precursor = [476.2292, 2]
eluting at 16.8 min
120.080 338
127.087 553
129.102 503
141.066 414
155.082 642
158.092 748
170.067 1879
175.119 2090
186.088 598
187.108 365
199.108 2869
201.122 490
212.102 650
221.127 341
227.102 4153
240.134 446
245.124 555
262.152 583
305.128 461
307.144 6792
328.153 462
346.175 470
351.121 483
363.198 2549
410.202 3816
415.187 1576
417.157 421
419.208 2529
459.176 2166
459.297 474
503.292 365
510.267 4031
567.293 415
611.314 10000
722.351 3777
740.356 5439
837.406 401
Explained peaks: [(120.080, "immonium F"), (127.087, "int GP-CO"), (155.082, "int GP"), (158.092, "y1-NH3"), (175.119, "y1"), (199.108, "int PE-CO"), (212.102, "b3"), (227.102, "int PE"), (245.124, "y2-NH3"), (262.152, "y2"), (346.175, "y3-NH3"), (363.198, "y3"), (410.202, "y7-H2O²⁺"), (419.208, "y7²⁺"), (510.267, "y4"), (611.314, "y5"), (722.351, "y6-H2O"), (740.356, "y6"), (837.406, "y7")]
Putative peptide: GGPETFTSR, 0.99
Modified residues: none; Formula: C40H62N12O15; Theoretical neutral mass: 950.4458 Da; Precursor mass error: -2.0 ppm; Explained intensity: 71%; Backbone bonds with an ion: 7 of 8; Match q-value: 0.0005; Cleavage: one end was not made by the enzyme

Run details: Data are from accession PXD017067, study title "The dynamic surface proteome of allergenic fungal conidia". Experimental condition: material: resting conidia. Protein digestion was performed with trypsin. MS instrument: Q Exactive.